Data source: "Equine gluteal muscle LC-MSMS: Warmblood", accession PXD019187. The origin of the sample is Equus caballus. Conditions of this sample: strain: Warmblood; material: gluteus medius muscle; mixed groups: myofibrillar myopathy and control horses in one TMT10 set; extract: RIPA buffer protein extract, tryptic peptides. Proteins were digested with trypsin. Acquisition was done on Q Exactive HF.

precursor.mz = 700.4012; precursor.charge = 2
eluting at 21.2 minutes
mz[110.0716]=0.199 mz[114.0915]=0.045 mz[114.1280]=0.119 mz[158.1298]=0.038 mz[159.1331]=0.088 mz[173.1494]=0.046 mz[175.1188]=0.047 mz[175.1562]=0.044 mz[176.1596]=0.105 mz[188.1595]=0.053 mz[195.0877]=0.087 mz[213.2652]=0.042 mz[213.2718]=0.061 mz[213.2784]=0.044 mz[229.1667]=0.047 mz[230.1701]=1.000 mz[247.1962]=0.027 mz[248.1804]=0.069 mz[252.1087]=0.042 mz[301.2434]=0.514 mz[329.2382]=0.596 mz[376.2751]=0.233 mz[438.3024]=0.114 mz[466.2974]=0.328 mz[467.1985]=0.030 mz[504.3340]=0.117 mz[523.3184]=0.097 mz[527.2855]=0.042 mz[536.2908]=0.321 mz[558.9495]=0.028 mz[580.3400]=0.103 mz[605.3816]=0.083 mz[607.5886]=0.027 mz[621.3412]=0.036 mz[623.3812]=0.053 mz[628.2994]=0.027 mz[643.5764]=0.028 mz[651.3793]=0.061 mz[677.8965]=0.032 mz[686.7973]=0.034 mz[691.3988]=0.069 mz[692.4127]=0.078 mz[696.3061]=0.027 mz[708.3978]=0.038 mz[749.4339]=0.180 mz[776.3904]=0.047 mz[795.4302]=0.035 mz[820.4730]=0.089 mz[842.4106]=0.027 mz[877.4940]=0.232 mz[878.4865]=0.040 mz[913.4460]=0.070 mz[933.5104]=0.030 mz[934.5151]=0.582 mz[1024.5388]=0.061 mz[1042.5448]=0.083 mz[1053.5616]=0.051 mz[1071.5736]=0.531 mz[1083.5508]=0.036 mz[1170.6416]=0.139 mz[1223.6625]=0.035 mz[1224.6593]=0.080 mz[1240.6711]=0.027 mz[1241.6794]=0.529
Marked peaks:
376.2751	y1
504.3340	y2
605.3816	y3
692.4127	y4
749.4339	y5
820.4730	y6
877.4940	y7
934.5151	y8
1071.5736	y9
536.2908	y9^2
329.2382	b1
466.2974	b2
523.3184	b3
580.3400	b4
651.3793	b5
708.3978	b6
795.4302	b7
1024.5388	b9
1053.5616	y9-H2O
527.2855	y9-H2O^2
301.2434	a1
438.3024	a2
623.3812	a5
691.3988	precursor-H2O^2
195.0877	HG internal
252.1087	HGG internal
110.0716	immonium H
230.1701	whole tag
Top hit: [TMT6plex]-VHGGAGSTQK[TMT6plex]
Estimated probability: 99%
Calculated mass: 1398.7985 Da
Precursor mass error: -7.6 ppm
Matched intensity: 72%
Cleavages seen: 9 of 9
Protein match: PDZ and LIM domain protein 3 (PDLIM3, A0A3Q2I6V4)
Position in protein: 231-240
Taxon: Equus caballus
Order not shown by the fragments: none